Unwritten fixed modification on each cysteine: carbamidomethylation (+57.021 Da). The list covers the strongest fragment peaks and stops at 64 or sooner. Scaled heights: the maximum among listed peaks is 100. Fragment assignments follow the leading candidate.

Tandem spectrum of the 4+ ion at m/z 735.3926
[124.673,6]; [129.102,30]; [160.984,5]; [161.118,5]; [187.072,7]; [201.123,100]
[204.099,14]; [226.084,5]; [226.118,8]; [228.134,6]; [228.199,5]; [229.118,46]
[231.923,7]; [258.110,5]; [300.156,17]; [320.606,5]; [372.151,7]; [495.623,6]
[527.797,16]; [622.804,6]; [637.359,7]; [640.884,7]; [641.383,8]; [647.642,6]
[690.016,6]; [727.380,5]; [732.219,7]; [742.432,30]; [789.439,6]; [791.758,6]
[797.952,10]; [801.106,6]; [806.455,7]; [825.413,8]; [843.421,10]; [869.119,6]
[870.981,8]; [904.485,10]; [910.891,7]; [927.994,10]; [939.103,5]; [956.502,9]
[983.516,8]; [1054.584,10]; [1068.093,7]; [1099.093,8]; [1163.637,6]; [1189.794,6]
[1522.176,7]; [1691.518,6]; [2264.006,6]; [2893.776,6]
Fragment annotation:
187.072 y2-NH3
201.123 a2
204.099 y2
226.118 QP internal
228.134 QV internal
229.118 b2
258.110 EQ internal
300.156 b3
372.151 QNE internal
637.359 y11^2
742.432 y13^2
806.455 y14^2
825.413 b8-H2O
843.421 b8
870.981 y15^2
927.994 y16^2
956.502 b9
983.516 y17-NH3^2
1099.093 y19^2
Likeliest peptide: DLAADKQTLQNEQPLQVARCTKIINA (confidence 0.90)
Mods: only the fixed ones
Chemical formula: C124H212N38O42S
Calculated mass: 2937.5342 Da
Precursor error: +2.4 ppm
Explained intensity: 56%
Bond coverage: 11 of 25
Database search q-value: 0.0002
Protein: 26S proteasome regulatory subunit 7 (LOC113499378, A0A7E5W5Z7)
Location: 80-105
Residues the ladder does not order: D1-L2, A4-Q7, P14-L15, Q16-I24, N25-A26

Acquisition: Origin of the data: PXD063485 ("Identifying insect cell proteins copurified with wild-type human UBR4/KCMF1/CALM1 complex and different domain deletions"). organism=Trichoplusia ni. Conditions of this sample: strain: High Five cells; material: purified recombinant human UBR4/KCMF1/CALM1 complex with copurified insect proteins; extract: HisTrap affinity and size-exclusion purification. For digestion, Asp-N was used. Mass spectrometer Orbitrap Exploris 480, fragmentation HCD.